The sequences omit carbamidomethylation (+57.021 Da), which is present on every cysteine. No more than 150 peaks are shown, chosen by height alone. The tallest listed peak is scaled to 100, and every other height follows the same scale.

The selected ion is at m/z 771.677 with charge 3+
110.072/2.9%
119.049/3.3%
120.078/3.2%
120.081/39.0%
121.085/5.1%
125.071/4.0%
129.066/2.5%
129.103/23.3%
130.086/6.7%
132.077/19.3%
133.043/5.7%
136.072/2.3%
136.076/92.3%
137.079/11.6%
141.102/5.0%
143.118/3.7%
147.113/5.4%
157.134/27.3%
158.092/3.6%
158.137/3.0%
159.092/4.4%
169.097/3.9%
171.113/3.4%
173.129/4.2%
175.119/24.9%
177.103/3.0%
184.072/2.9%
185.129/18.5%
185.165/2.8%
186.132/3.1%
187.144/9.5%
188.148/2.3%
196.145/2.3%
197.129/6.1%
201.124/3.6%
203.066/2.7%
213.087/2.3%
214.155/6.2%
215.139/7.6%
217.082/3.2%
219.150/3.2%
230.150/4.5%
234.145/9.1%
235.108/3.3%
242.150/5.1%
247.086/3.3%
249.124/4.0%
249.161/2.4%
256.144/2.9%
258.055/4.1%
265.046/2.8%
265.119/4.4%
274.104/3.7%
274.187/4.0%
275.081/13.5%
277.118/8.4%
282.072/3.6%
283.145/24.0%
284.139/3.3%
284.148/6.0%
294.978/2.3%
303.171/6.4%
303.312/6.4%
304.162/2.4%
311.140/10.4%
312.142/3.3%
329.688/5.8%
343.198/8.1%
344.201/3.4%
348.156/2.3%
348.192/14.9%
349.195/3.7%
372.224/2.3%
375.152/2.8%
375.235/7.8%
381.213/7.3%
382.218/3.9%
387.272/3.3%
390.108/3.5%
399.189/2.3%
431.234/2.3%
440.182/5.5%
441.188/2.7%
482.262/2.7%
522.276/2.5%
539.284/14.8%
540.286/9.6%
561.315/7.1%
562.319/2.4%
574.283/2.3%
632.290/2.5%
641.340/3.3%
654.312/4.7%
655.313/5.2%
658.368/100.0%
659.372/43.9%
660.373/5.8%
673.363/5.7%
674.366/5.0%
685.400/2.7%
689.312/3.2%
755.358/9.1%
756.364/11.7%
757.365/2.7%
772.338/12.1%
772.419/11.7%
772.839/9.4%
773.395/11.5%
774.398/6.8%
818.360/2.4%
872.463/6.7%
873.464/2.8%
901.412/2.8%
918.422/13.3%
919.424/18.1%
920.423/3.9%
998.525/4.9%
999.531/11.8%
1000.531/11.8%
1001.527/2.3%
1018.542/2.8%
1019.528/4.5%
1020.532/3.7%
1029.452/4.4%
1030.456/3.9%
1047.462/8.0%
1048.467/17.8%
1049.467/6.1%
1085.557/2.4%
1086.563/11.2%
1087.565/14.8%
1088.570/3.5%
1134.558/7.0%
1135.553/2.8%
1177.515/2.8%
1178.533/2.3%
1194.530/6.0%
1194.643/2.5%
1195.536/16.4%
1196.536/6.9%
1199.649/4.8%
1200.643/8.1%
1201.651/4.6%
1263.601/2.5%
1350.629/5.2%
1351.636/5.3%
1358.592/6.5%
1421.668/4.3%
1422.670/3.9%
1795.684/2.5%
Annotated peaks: y1+ +R at 175.119, y2+ +V at 274.187, y3+ +T at 375.235, y4+ +W at 561.315, y5+ +P at 658.368, y5++ at 329.688, y6+ +D at 773.395, y7+ +V at 872.463, y8+ +F at 1019.528, y9+ +D at 1134.558, y10+ +E at 1263.601, y11+ +S at 1350.629, y12+ +A at 1421.668, b2+ +NC at 275.081, b3+ +D at 390.108, y1-NH3+ at 158.092, y5-NH3+ at 641.340, y6-NH3+ at 756.364, b2-NH3+ at 258.055, a2+ at 247.086, int(SDA) at 274.104, int(ATKA) at 372.224, int(SDAT) at 375.152, immonium F at 120.081, immonium C(cam) at 133.043, immonium W at 159.092, immonium F M+1 at 121.085, y4+ M+1 at 562.319, y5+ M+1 at 659.372, y5+ M+2 at 660.373, y6-NH3+ M+1 at 757.365, y6+ M+1 at 774.398, y7+ M+1 at 873.464, y8+ M+1 at 1020.532, y9+ M+1 at 1135.553, y11+ M+1 at 1351.636, y12+ M+1 at 1422.670
Assignment: NCDSDATKASEDFVDPWTVR
Estimated confidence: 0.99
Modified residues: only the fixed ones; Backbone bonds with an ion: 14 of 19; Protein: Tryptophan--tRNA ligase, cytoplasmic (Wars1, P32921); Location: 76-95; Protein's organism: Mus musculus; Order taken from the database: N1-C2, S4-K8
Apparently also in the isolation window: ALYFEYTDGTFSK, charge 2, m/z 771.37; its peaks: y1+ at 147.113, b2+ at 185.129, y2+ at 234.145, b3+ at 348.192, y3+ at 381.213, y4+ at 482.262, y5+ at 539.284, y6+ at 654.312, y7+ at 755.358, y8+ at 918.422, y9+ at 1047.462, y10+ at 1194.530

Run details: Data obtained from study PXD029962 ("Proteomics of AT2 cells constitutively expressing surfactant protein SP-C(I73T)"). Species sampled: Mus musculus. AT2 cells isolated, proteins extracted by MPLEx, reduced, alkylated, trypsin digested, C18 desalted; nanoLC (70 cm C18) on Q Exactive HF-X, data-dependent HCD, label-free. Recorded for this sample: strain: C57BL/6J; material: isolated lung alveolar type 2 cells; genotype: wild type (WT/CreERT). Digestion enzyme: trypsin. Fragmentation used: HCD.